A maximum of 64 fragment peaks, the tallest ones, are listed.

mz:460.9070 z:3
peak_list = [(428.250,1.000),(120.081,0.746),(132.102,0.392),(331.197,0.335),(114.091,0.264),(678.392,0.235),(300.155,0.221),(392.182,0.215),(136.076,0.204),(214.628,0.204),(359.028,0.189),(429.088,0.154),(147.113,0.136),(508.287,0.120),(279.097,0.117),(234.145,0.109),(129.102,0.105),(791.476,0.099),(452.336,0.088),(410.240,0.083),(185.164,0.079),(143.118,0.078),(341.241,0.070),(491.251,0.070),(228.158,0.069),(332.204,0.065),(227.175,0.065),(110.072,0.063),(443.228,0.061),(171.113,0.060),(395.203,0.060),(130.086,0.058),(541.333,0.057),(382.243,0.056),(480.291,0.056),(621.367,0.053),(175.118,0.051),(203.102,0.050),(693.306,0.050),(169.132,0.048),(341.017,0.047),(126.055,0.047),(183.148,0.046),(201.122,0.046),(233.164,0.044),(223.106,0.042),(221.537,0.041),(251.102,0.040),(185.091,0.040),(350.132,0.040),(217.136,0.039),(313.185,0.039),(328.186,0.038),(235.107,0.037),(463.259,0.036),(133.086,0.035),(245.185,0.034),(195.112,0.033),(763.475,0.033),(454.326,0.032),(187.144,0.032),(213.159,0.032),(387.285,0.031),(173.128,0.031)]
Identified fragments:
y4 428.250
imm. F 120.081
y3 331.197
b3 392.182
imm. Y 136.076
y4²⁺ 214.628
y1 147.113
b2 279.097
y2 234.145
y1-H2O 129.102
y4-H2O 410.240
int. LV-CO 185.164
b4 491.251
y1-NH3 130.086
y5 541.333
b6 693.306
a2 251.102
int. PS 185.091
int. SDF 350.132
y3-H2O 313.185
int. DLV 328.186
int. PP 195.112
int. LV 213.159
Interpretation: YDLVSDFLPPSK
Match probability: 99%
Modified residues: none
Molecular formula: C65H97N13O20
Calculated monoisotopic mass: 1379.6973 Da
Precursor mass error: +1.4 ppm
Explained intensity: 54%
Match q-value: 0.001
Species: Arabidopsis thaliana
Precursor neutral mass: 1379.699 Da

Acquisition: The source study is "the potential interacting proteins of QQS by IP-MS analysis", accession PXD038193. The material is from Arabidopsis thaliana. The sample: material: anthers; time: flower stage 12-15; genotype: QQS overexpression (35S:QQS-Flag); extract: anti-FLAG immunoprecipitation. Enzyme: trypsin. Acquisition details: instrument LTQ, fragmentation HCD.